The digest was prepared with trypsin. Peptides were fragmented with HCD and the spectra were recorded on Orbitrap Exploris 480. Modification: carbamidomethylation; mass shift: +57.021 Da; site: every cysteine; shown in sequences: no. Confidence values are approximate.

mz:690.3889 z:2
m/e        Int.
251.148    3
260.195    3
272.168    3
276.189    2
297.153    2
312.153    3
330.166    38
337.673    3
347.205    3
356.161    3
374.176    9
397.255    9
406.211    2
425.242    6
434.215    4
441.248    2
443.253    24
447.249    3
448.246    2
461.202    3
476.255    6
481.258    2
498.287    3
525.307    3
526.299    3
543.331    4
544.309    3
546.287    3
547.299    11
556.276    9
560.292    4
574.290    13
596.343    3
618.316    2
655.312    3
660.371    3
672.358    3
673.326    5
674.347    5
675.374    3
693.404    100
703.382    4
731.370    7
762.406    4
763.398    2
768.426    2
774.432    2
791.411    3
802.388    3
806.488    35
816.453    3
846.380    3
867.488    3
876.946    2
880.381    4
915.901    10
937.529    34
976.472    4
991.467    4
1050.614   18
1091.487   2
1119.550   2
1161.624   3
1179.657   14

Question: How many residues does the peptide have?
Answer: It contains 12 residues.

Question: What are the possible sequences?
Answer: SIELMIPAQHLK
Confidence in the match: very high, 99%

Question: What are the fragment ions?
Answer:
  260.195 y2
  397.255 y3
  693.404 y6
  347.205 y6++
  806.488 y7
  937.529 y8
  1050.614 y9
  1179.657 y10
  330.166 b3
  443.253 b4
  574.290 b5
  312.153 b3-H2O
  425.242 b4-H2O
  556.276 b5-H2O
  251.148 int. HL
  374.176 int. ELM
  434.215 int. PAQH
  547.299 int. PAQHL